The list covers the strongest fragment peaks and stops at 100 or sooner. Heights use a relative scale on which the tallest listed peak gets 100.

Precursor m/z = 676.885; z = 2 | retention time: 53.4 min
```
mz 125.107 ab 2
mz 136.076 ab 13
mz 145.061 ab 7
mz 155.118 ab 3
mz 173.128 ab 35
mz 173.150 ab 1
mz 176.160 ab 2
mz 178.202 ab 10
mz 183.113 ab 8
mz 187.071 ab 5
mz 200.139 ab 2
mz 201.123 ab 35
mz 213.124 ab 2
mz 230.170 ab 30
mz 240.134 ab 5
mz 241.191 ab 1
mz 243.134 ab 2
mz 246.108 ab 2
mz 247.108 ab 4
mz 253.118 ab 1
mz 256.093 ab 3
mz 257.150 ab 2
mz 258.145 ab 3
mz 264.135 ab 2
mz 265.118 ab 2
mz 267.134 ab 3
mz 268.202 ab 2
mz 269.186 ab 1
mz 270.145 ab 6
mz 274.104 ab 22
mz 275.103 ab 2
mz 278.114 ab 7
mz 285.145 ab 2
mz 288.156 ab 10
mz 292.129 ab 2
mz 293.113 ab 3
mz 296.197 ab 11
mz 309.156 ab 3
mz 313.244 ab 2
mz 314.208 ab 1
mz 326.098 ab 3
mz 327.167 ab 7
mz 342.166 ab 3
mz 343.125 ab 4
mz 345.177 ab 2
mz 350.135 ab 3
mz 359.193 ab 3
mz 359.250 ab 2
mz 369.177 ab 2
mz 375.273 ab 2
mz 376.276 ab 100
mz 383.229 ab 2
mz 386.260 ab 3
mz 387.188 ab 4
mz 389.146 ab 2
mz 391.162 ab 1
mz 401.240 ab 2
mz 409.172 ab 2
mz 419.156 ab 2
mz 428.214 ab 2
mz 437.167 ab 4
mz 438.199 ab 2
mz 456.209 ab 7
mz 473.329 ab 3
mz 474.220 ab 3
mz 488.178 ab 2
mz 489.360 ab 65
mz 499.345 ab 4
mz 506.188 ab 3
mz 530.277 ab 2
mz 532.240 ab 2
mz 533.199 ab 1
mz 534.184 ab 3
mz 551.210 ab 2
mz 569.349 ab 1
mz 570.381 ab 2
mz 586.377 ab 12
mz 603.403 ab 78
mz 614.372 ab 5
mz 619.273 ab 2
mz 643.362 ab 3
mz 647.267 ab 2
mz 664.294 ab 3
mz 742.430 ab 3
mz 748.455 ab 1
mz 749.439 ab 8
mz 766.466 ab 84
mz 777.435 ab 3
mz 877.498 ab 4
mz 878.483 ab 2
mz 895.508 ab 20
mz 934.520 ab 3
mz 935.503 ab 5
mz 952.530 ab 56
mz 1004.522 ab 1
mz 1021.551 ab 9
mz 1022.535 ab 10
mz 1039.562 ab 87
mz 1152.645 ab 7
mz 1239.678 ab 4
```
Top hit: LSISGEYNLK(tmt)
Reliability: near certain, 99%
Calculated mass: 1351.7550 Da
Intensity explained: 84%
Backbone bonds with an ion: 9 of 9
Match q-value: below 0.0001
Order not fixed by the main ion series: none
Peak assignments:
| m/z | ion |
|---|---|
| 376.28 | y1 |
| 1039.56 | y7 |
| 766.47 | y4 |
| 603.40 | y3 |
| 489.36 | y2 |
| 952.53 | y6 |
| 201.12 | b2 |
| 173.13 | a2 |
| 230.17 | tag ion |
| 274.10 | int(SGE) |
| 895.51 | y5 |
| 136.08 | imm. Y |
| 586.38 | y3-NH3 |
| 296.20 | b3-H2O |
| 1022.54 | y7-NH3 |
| 288.16 | int(SIS) |
| 1021.55 | y7-H2O |
| 183.11 | b2-H2O |
| 749.44 | y4-NH3 |
| 145.06 | int(SG) |
| 278.11 | int(YN) |
| 1152.65 | y8 |
| 270.15 | int(SIS-H2O) |
| 240.13 | int(ISG-H2O) |
| 935.50 | y6-NH3 |
| 187.07 | int(GE) |
| 437.17 | int(SGEY) |
| 387.19 | int(ISGE) |
| 1239.68 | y9 |
| 877.50 | y5-H2O |
| 293.11 | int(EY) |
| 350.14 | int(GEY) |
| 258.15 | int(ISG) |
| 934.52 | y6-H2O |
| 256.09 | int(SGE-H2O) |
| 345.18 | int(SISG) |
| 275.10 | int(EY-H2O) |
| 265.12 | int(EY-CO) |
| 878.48 | y5-NH3 |
| 383.23 | b4-H2O |
| 359.25 | y1-NH3 |
| 401.24 | b4 |
| 748.46 | y4-H2O |
| 314.21 | b3 |

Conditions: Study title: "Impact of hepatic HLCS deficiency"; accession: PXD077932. The specimen is from Mus musculus. The sample: run type: fraction series; material: liver; genotype: Hlcs floxed; time: 24 h fasted; tmt mix: eGFP-injected control and iCre-injected Hlcs liver knockout; fraction: 13. enzyme=trypsin. Acquired on Orbitrap Fusion Lumos with HCD.